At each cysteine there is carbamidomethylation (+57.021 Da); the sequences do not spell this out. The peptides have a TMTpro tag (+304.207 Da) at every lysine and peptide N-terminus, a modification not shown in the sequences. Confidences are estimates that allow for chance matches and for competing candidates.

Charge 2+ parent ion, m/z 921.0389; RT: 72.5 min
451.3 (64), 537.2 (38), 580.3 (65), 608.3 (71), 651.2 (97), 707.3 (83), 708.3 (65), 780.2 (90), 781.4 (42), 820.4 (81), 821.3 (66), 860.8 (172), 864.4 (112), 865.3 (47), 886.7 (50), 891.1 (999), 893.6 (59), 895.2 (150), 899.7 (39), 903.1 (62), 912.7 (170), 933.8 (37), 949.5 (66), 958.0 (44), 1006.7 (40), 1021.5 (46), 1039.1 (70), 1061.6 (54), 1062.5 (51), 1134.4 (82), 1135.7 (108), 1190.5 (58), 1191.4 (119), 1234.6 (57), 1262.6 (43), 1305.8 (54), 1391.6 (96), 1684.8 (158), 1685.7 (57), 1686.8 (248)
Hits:
1. TMAVLQIEAEK (0.99)
Modified residues: only the fixed ones | Elemental formula: C69[13C]14H143N15[15N]4O24S | Precursor mass error: +0.4 ppm | Bonds covered: 8 of 10 | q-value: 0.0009 | Observed mass: 1840.063 Da | Order taken from the database: T1-M2, A9-E10
What each peak is:
451.3 64 y1
537.2 38 b2
580.3 65 unknown
608.3 71 b3
651.2 97 y3
707.3 83 b4
708.3 65 unknown
780.2 90 y4
781.4 42 y4 isotope
820.4 81 b5
821.3 66 unknown
860.8 172 unknown
864.4 112 unknown
865.3 47 unknown
886.7 50 unknown
891.1 999 unknown
893.6 59 y5
895.2 150 unknown
899.7 39 unknown
903.1 62 unknown
912.7 170 unknown
933.8 37 unknown
949.5 66 unknown
958.0 44 unknown
1006.7 40 unknown
1021.5 46 y6
1039.1 70 unknown
1061.6 54 b7
1062.5 51 unknown
1134.4 82 y7
1135.7 108 unknown
1190.5 58 b8
1191.4 119 unknown
1234.6 57 unknown
1262.6 43 unknown
1305.8 54 unknown
1391.6 96 unknown
1684.8 158 unknown
1685.7 57 unknown
1686.8 248 unknown

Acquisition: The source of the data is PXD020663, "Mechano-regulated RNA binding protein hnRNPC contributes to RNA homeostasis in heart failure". Sampled organism(s): Homo sapiens. Cleavage enzyme: trypsin. The instrument was Orbitrap Fusion Lumos, and the fragmentation method was CID. Fragment masses are of low resolution, good to about 0.5 m/z.